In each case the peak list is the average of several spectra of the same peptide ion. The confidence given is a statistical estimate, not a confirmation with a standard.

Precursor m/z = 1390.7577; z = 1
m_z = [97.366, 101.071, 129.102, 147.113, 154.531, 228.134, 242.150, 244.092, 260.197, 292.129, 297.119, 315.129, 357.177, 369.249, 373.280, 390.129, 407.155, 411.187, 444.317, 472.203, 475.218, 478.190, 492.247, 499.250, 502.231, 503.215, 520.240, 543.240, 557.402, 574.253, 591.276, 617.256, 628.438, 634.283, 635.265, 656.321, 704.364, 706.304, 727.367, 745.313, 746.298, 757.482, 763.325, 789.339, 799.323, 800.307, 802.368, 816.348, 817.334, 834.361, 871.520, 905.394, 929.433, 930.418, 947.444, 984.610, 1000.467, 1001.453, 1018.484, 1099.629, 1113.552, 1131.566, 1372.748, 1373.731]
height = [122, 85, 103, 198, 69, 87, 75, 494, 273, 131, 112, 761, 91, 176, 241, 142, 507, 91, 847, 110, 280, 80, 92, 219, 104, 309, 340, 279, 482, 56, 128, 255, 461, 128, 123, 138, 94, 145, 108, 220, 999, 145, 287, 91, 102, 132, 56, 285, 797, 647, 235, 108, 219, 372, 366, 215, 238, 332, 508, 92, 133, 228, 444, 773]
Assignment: QYDINEAIALLK, confident, 99%
PTMs: none | Calculated mass: 1389.7504 Da | Matched intensity: 80% | From protein: Large ribosomal subunit protein uL1 (rplA, P0A7L0) | Position in protein: 20-31
Annotation: 147.113 y_1 +K, 260.197 y_2 +L, 373.280 y_3 +L, 444.317 y_4 +A, 557.402 y_5 +I, 628.438 y_6 +A, 757.482 y_7 +E, 871.520 y_8 +N, 984.610 y_9 +I, 1099.629 y_10 +D, 292.129 b_2 +QY, 407.155 b_3 +D, 520.240 b_4 +I, 634.283 b_5 +N, 763.325 b_6 +E, 834.361 b_7 +A, 947.444 b_8 +I, 1018.484 b_9 +A, 1131.566 b_10 +L, 129.102 y_1-H2O, 745.313 b_6-H2O, 746.298 b_6-NH3, 816.348 b_7-H2O, 817.334 b_7-NH3, 929.433 b_8-H2O, 930.418 b_8-NH3, 1000.467 b_9-H2O, 1001.453 b_9-NH3, 1113.552 b_10-H2O, 101.071 a_1, 492.247 a_4, 1372.748 prec-H2O, 1373.731 prec-NH3, 228.134 internal IN, 244.092 internal NE, 297.119 internal NEA-H2O, 315.129 internal NEA, 357.177 internal INE, 369.249 internal AIAL, 472.203 internal DINE

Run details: The sample analysed here came from Escherichia coli. The spectra were recorded with HCD fragmentation.